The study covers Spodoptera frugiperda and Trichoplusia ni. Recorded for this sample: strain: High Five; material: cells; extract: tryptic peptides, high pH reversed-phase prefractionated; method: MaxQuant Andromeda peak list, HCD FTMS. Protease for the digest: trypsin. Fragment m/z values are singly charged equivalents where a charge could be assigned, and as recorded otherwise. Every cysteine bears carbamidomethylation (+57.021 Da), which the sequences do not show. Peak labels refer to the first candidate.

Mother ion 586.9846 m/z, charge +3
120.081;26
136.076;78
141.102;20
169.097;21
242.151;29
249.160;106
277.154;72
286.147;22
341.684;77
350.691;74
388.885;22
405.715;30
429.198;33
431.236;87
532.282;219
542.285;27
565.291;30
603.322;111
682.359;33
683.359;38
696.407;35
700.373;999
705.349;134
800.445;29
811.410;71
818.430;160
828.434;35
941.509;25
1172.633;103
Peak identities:
| m/z | ion |
|---|---|
| 431.236 | y5+ |
| 532.282 | y6+ |
| 603.322 | y7+ |
| 700.373 | y8+ |
| 350.691 | y8++ |
| 828.434 | y9+ |
| 941.509 | y10+ |
| 277.154 | b2+ |
| 705.349 | b6+ |
| 818.430 | b7+ |
| 682.359 | y8-H2O+ |
| 341.684 | y8-H2O++ |
| 811.410 | y9-NH3+ |
| 405.715 | y9-H2O++ |
| 249.160 | a2+ |
| 141.102 | int. PA-CO |
| 169.097 | int. PA |
| 242.151 | int. LQ |
| 429.198 | int. LGEE |
| 136.076 | Imm-Y |
Shortlist:
  YLLGEELLQPATGAGAR	99%
Mods: none
Molecular formula: C78H127N21O25
Precursor error: +0.4 ppm
Protein match: Arginyl-tRNA--protein transferase 1 (LOC113492486, A0A7E5VBU5)
Protein positions: 94-110
Protein's organism: Trichoplusia ni
Observed mass: 1757.932 Da